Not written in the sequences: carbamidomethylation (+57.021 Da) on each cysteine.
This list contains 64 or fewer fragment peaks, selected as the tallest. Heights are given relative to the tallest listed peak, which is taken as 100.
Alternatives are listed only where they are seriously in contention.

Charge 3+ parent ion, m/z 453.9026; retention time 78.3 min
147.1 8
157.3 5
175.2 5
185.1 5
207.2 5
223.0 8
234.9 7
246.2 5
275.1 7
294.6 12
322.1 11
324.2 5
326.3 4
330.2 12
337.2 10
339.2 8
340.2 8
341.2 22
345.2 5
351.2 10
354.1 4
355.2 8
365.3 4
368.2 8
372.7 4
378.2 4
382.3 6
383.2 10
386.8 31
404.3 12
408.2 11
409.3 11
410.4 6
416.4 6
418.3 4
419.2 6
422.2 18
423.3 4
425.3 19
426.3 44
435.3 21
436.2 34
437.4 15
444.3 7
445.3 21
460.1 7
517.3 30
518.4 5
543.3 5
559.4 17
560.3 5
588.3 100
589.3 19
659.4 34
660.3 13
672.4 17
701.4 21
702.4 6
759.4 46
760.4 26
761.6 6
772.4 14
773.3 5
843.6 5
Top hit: ALQDCLAALEGAK (very high, 99%)
PTMs: only the fixed ones; Elemental formula: C57H98N16O20S; Calculated mass: 1358.6864 Da; Backbone bonds with an ion: 6 of 12; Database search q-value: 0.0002; Protein: Cys/Met metabolism PLP-dependent enzyme (MXAN_2035, Q1DAQ9); Species: Myxococcus xanthus; Observed mass: 1358.686 Da
Fragment annotation:
147.1 8 y1
157.3 5 none
175.2 5 none
185.1 5 b2
207.2 5 none
223.0 8 none
234.9 7 none
246.2 5 none
275.1 7 none
294.6 12 y6(2+) or b5(2+)
322.1 11 none
324.2 5 none
326.3 4 none
330.2 12 y7(2+)
337.2 10 none
339.2 8 none
340.2 8 none
341.2 22 none
345.2 5 none
351.2 10 b6(2+)
354.1 4 none
355.2 8 none
365.3 4 none
368.2 8 none
372.7 4 none
378.2 4 none
382.3 6 none
383.2 10 none
386.8 31 y8(2+) or b7(2+)
404.3 12 y4
408.2 11 none
409.3 11 none
410.4 6 none
416.4 6 none
418.3 4 none
419.2 6 none
422.2 18 b8(2+)
423.3 4 none
425.3 19 none
426.3 44 none
435.3 21 none
436.2 34 none
437.4 15 none
444.3 7 none
445.3 21 none
460.1 7 none
517.3 30 y5
518.4 5 y5 iso1
543.3 5 b10(2+)
559.4 17 none
560.3 5 none
588.3 100 y6 or y11(2+)
589.3 19 none
659.4 34 y7
660.3 13 y7 iso1
672.4 17 none
701.4 21 b6
702.4 6 b6 iso1
759.4 46 none
760.4 26 none
761.6 6 none
772.4 14 b7 or y8
773.3 5 none
843.6 5 b8

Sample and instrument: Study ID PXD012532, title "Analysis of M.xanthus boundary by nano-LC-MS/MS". Species of origin: Myxococcus xanthus DK 1622. Sample conditions: strain: DK1622; material: colony cells from interaction zone; medium: CTT agar (1.5%); pairing: wild type with wild type (non-boundary); genotype: wild type. The proteins were cleaved with trypsin. The instrument was LTQ Orbitrap Velos, and the fragmentation method was CID. Fragment masses are of low resolution, good to about 0.5 m/z.